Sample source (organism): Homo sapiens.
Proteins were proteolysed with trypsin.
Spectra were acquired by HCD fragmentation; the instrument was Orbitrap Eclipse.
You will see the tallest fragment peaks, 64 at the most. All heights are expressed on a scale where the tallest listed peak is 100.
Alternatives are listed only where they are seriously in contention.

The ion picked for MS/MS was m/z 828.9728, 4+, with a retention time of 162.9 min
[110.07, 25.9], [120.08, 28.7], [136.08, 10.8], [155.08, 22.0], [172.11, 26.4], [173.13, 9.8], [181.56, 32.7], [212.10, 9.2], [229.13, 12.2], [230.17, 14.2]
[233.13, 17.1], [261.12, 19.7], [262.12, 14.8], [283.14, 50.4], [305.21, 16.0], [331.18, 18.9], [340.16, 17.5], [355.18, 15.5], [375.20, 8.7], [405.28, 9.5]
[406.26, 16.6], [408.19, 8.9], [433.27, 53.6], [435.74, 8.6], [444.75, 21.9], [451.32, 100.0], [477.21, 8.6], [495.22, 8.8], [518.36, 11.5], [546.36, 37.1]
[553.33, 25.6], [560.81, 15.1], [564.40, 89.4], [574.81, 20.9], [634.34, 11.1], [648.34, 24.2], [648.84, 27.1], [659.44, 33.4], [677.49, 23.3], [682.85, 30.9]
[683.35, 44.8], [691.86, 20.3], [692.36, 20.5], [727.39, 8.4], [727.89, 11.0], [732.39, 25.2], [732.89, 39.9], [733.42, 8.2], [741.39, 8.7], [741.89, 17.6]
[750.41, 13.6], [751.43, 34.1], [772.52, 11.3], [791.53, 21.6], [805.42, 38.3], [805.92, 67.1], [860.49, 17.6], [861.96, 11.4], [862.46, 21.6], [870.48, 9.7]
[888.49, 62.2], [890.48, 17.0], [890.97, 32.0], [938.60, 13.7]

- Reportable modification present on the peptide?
  Yes. To report: a TMTpro tag on the N-terminus and a TMTpro tag on K24.

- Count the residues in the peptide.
  24 residues long.

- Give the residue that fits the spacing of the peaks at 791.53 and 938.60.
  The difference is 147.07, which corresponds to phenylalanine (F), residue mass 147.07.

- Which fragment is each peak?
  y(1) +K(tmtpro) = 451.32, y(2) +L = 564.40, y(3) +L = 677.49, y(4) +N = 791.53, y(5) +F = 938.60, b(1) +(tmtpro)-T = 406.26, b(2) +F = 553.33, b(4) +PT = 751.43, b(5) +H = 888.49, b(5)++ = 444.75, b(7)++ +PY = 574.81, b(8)++ +F = 648.34, b(9)++ +S = 691.86, b(10)++ +V = 741.39, b(11)++ +Q = 805.42, b(12)++ +L = 861.96, b(13)++ +G = 890.48, b(4)-H2O = 733.42, b(5)-H2O = 870.48, b(5)-H2O++ = 435.74, b(9)-H2O++ = 682.85, b(10)-H2O++ = 732.39, a(5) = 860.49, internal GP = 155.08, internal GPG = 212.10, internal PY-CO = 233.13, internal PY = 261.12, internal FN = 262.12, internal PGQ = 283.14, internal GPGQ = 340.16, internal LFN = 375.20, internal PYF = 408.19, internal PYFS = 495.22, immonium H = 110.07, immonium F = 120.08, immonium Y = 136.08, whole tag = 305.21, b(8)++ iso1 = 648.84, b(9)-H2O++ iso1 = 683.35, b(9)++ iso1 = 692.36, b(10)-H2O++ iso1 = 732.89, b(11)++ iso1 = 805.92, b(12)++ iso1 = 862.46, b(13)++ iso1 = 890.97

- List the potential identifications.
  (tmtpro)-TFPTHPYFSVQLGPGQLSLFNLLK(tmtpro) (confidence 0.99)

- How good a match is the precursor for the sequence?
  A theoretical m/z of 828.9715 puts the error at +1.6 ppm.

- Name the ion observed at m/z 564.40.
  The ion y(2) accounts for m/z 564.40: the last 2 residues (LK), charge 1+.

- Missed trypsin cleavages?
  No missed sites.

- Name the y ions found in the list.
  y1, y2, y3, y4 and y5.